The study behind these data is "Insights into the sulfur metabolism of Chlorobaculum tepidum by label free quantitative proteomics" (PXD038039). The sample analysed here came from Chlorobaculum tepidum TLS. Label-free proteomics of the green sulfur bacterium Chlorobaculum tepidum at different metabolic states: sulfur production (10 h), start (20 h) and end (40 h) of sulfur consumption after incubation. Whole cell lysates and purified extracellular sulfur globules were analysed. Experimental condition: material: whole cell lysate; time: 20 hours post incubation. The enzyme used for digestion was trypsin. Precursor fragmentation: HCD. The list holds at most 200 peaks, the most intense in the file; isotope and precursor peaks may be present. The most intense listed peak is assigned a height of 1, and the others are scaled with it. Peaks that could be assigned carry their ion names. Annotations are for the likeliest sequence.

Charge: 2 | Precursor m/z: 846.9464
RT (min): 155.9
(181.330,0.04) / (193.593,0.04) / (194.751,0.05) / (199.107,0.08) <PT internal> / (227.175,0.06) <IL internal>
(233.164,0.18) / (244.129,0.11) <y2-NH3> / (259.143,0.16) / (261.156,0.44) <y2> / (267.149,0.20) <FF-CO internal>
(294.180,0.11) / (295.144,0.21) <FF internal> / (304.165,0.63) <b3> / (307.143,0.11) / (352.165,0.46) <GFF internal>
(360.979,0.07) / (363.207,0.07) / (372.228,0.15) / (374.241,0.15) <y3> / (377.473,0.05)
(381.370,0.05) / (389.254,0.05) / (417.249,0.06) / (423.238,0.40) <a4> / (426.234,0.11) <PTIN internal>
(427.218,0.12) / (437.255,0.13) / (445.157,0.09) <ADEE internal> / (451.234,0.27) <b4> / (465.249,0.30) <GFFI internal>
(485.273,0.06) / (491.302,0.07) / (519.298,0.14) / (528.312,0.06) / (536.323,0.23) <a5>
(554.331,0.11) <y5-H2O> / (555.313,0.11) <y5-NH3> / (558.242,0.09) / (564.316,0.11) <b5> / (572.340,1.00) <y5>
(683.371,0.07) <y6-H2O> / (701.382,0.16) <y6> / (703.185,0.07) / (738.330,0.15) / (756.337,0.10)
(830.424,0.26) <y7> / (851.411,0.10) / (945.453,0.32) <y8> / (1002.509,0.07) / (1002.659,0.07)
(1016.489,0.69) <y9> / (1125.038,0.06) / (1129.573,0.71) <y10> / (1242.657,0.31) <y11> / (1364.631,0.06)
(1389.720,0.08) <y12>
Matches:
1) VGFFILADEEPTINK: 0.99
Modifications: none
Calculated monoisotopic mass: 1691.8770 Da
Precursor mass error: +0.7 ppm
Intensity explained: 75%
Organism: Chlorobaculum tepidum
Neutral mass: 1691.878 Da